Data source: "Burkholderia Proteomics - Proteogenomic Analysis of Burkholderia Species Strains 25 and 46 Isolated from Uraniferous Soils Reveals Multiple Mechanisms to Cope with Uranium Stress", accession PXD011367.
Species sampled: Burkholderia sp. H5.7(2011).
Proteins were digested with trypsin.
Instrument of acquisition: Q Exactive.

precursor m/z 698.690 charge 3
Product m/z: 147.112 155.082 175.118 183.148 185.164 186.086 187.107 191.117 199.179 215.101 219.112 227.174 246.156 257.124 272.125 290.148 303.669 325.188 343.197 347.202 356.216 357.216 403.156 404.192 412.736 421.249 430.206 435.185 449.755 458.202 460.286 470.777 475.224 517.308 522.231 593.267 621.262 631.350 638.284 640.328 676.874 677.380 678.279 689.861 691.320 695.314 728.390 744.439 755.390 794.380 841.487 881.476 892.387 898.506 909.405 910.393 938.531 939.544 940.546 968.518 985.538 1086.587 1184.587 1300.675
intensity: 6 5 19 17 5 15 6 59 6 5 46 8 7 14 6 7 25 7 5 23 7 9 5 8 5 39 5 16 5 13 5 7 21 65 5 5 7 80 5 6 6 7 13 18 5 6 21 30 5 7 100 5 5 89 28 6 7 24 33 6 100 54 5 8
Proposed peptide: AFANAYGVDVTSGPLNGLTAR
How sure: 99%
Lower-ranked matches: none
Molecular formula: C92H144N26O30; Share of listed intensity explained: 79%; Bond coverage: 19 of 20; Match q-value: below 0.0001; Stretches of unproven order: A1-F2
Peaks accounted for: GP internal 155.08 | y1+ 175.12 | AN internal 186.09 | VD-CO internal 187.11 | a2+ 191.12 | VD internal 215.10 | b2+ 219.11 | y2+ 246.16 | ANA internal 257.12 | GVD internal 272.13 | b3+ 290.15 | PLN internal 325.19 | GLTA internal 343.20 | y3+ 347.20 | b4+ 404.19 | y8-NH3++ 412.74 | y8++ 421.25 | YGVD internal 435.19 | y9++ 449.76 | b5-NH3+ 458.20 | y4+ 460.29 | b5+ 475.22 | y5+ 517.31 | b6-NH3+ 621.26 | y6+ 631.35 | b6+ 638.28 | b7-NH3+ 678.28 | b7+ 695.31 | y7+ 744.44 | b8+ 794.38 | y8+ 841.49 | y9-NH3+ 881.48 | b9-NH3+ 892.39 | y9+ 898.51 | b9+ 909.41 | y10-NH3+ 968.52 | y10+ 985.54 | y11+ 1086.59 | y13+ 1300.68